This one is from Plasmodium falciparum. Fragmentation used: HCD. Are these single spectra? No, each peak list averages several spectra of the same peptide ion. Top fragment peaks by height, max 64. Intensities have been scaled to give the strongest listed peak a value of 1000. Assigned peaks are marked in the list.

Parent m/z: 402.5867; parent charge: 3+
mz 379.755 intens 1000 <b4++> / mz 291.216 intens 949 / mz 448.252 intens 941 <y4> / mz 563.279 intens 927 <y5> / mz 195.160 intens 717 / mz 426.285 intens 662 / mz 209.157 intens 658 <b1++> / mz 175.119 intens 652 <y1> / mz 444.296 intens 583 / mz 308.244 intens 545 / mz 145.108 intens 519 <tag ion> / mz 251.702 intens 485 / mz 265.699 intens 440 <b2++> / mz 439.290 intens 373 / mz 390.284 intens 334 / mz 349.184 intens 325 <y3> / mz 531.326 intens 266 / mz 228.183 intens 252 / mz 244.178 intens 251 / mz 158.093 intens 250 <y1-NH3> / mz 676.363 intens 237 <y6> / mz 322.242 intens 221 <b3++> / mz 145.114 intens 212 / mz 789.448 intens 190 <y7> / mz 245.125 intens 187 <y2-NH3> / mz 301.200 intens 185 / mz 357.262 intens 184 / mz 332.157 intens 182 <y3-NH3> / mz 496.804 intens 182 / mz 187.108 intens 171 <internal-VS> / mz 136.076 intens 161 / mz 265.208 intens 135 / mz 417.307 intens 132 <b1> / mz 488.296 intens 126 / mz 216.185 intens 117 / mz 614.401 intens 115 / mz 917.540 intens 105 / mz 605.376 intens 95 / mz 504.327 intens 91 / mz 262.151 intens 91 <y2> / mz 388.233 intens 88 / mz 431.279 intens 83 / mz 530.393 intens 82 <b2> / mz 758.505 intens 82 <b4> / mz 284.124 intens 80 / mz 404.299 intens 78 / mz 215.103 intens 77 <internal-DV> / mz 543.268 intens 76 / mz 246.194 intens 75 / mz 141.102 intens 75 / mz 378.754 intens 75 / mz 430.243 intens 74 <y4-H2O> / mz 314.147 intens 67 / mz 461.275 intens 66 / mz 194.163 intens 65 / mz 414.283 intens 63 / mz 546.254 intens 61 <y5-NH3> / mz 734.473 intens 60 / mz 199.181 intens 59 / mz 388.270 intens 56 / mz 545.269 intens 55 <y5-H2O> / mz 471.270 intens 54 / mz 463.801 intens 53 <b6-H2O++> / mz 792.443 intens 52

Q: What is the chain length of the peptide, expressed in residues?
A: It has 8 residues.

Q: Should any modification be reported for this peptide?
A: Yes, it carries an iTRAQ 4-plex tag on the N-terminus and an iTRAQ 4-plex tag on K1.

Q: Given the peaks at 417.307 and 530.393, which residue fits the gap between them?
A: Subtraction gives 113.086, which matches the residue mass of leucine or isoleucine (L/I) (113.084).

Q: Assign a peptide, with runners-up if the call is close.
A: [iTRAQ4plex]-K[iTRAQ4plex]LIDVSSR (very strong)

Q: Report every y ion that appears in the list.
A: y1, y2, y3, y4, y5, y6 and y7.